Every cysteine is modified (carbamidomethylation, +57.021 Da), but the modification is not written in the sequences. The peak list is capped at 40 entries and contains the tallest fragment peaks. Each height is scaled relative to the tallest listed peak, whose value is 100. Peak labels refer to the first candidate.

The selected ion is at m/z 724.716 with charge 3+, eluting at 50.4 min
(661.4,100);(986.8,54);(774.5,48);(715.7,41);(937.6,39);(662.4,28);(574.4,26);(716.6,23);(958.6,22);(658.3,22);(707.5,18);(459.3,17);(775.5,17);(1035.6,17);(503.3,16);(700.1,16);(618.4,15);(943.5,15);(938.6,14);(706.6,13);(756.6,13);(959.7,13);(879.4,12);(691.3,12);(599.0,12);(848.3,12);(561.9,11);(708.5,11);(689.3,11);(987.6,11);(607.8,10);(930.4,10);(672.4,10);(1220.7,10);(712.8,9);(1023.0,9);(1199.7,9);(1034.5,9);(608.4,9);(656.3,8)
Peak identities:
y4: 503.3
y5: 574.4
y6: 661.4
y7: 774.5
y8: 937.6
y15(2+): 848.3
y17(2+): 986.8
y17(3+): 658.3
b8: 879.4
b10(2+): 561.9
b11(2+): 618.4
b12(2+): 700.1
b13(2+): 756.6
b17(2+): 943.5
y6 iso1: 662.4
y7 iso1: 775.5
y8 iso1: 938.6
Proposed sequence: TVNYSKGEKDIYISASQIR, 99%
Molecular formula: C95H154N26O32 | Calculated monoisotopic mass: 2171.1222 Da | Bonds covered: 10 of 18 | Source protein: Transcription termination factor Rho (rho, A0A0H3KHZ8) | Position in protein: 80-98 | Organism: Staphylococcus aureus | Measured neutral mass: 2171.126 Da

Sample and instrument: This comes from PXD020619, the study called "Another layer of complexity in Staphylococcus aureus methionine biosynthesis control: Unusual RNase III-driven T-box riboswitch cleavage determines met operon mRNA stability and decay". The sample was sourced from Staphylococcus aureus subsp. aureus str. Newman. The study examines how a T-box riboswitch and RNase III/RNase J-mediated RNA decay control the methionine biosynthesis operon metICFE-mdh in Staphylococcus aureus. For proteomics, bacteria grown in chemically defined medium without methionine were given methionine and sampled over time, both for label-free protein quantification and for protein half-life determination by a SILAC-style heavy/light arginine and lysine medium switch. Recorded for this sample: strain: Newman; material: cells; medium: chemically defined medium without methionine; treatment: methionine addition after methionine deprivation; dose: 10 mM methionine; time: 240 min after methionine addition; method: Orbitrap Elite, label-free. The protease used was trypsin. The data were collected using CID fragmentation. Expect fragment mass errors of up to 0.5 m/z.